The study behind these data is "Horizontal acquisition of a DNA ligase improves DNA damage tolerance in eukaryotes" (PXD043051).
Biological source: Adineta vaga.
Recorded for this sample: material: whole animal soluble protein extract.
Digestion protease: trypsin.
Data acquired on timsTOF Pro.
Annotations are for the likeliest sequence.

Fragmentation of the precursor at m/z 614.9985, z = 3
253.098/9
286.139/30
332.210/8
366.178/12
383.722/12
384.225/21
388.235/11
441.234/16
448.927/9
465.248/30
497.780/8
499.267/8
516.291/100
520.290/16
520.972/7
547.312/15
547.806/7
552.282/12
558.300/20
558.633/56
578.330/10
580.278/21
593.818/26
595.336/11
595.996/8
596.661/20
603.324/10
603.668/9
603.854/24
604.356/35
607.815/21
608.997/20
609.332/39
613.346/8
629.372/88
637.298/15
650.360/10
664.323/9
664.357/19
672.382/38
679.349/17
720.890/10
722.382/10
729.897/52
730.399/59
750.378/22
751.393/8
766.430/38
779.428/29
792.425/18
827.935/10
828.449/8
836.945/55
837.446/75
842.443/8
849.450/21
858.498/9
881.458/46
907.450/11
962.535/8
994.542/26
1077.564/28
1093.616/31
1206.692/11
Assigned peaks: 286.139 [b3] | 366.178 [DHL internal] | 383.722 [y6++] | 388.235 [y3] | 441.234 [y7++] | 465.248 [VDHL internal] | 497.780 [y8++] | 499.267 [y4-NH3] | 516.291 [y4] | 547.312 [y9++] | 558.300 [y14+++] | 595.336 [y10-NH3++] | 595.996 [y15+++] | 603.854 [y10++] | 604.356 [y10++ M+1] | 607.815 [b11++] | 608.997 [parent-H2O+++] | 609.332 [parent-NH3+++] | 629.372 [y5] | 637.298 [b6] | 664.357 [b12++] | 672.382 [y11++] | 720.890 [y12-H2O++] | 722.382 [a7] | 729.897 [y12++] | 730.399 [y12++ M+1] | 750.378 [b7] | 766.430 [y6] | 779.428 [y13++] | 827.935 [y14-H2O++] | 836.945 [y14++] | 837.446 [y14++ M+1] | 849.450 [b8] | 881.458 [y7] | 962.535 [b9] | 994.542 [y8] | 1077.564 [b10] | 1093.616 [y9] | 1206.692 [y10]
Top hit: GLDVDHLVIDHIQVNR - secure
Modified residues: none
Molecular formula: C80H131N25O25
Precursor mass error: -0.6 ppm
Intensity explained: 76%
Bonds covered: 13 of 15
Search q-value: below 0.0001
Stretches of unproven order: V14-R16